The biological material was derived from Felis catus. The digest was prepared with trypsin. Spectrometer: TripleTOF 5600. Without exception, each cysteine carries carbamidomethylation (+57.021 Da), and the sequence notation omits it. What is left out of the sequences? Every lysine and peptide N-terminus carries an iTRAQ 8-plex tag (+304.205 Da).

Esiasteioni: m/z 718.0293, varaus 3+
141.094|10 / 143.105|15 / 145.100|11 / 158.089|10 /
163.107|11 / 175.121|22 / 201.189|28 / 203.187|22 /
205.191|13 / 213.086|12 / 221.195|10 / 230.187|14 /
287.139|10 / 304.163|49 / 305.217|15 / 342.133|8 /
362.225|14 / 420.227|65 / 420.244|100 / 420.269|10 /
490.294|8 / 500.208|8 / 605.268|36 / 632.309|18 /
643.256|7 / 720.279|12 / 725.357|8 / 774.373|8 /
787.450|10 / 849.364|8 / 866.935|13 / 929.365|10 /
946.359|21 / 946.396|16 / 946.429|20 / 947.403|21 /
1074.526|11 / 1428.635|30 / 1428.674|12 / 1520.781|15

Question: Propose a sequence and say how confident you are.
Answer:
1. DPDAAKPEDWDER [99%]

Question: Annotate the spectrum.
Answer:
* 420.244 = b1
* 304.163 = y2
* 605.268 = y4
* 175.121 = y1
* 632.309 = b3
* 946.396 = y7
* 305.217 = whole tag
* 1520.781 = y10
* 866.935 = y12^2
* 287.139 = y2-NH3
* 929.365 = y7-NH3
* 725.357 = y9^2
* 342.133 = internal-PED

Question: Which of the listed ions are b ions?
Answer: b1 and b3.

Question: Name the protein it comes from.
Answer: Calreticulin (CALR, A0ABI8ARZ6), residues 210 to 222.